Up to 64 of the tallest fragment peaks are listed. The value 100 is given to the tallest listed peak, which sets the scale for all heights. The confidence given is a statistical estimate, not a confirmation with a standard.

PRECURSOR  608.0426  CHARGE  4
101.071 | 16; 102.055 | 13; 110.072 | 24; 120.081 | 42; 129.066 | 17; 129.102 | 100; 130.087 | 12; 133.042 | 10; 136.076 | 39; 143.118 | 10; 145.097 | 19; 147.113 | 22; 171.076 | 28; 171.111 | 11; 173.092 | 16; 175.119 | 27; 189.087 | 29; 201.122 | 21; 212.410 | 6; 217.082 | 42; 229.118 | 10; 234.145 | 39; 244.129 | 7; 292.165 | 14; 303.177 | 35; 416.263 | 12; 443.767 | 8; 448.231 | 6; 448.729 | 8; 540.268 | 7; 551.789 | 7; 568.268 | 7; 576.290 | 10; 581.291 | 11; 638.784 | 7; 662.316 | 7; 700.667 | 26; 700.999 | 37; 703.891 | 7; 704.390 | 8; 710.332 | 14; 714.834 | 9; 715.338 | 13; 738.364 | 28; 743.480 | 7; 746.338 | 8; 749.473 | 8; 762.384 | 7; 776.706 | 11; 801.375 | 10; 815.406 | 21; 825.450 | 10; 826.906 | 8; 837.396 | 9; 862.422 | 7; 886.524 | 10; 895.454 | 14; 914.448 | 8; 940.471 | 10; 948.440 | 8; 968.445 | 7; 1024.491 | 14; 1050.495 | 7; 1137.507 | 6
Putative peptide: TDLGEEREVTFQEGKEFAESK
Certainty: very high, 99%
Formula: C104H161N27O40
Theoretical neutral mass: 2428.1394 Da
Share of listed intensity explained: 50%
Stretches of unproven order: G4-R7, E8-Q12, G14-K15, F17-E19
Peak identities:
101.071 Imm-Q
102.055 Imm-E
120.081 Imm-F
129.102 y1-H2O
130.087 y1-NH3
147.113 y1
173.092 y3-H2O²⁺
189.087 a2
217.082 b2
234.145 y2
448.231 y8²⁺
568.268 y10-NH3²⁺
581.291 y5
700.667 y18³⁺
700.999 y18³⁺ M+1
710.332 y6
738.364 y19³⁺
776.706 y20³⁺
801.375 b7
895.454 y8
1024.491 y9
1050.495 y18²⁺

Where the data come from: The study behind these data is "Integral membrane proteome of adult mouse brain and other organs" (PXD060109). The sample under study is from Mus musculus. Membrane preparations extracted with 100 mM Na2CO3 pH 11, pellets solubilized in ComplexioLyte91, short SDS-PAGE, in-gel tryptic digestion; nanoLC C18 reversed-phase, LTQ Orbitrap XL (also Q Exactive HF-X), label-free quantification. Conditions of this sample: genotype: wild type; material: intestine; extract: integral membrane fraction (carbonate-extracted); time: adult. Protein cleavage by trypsin.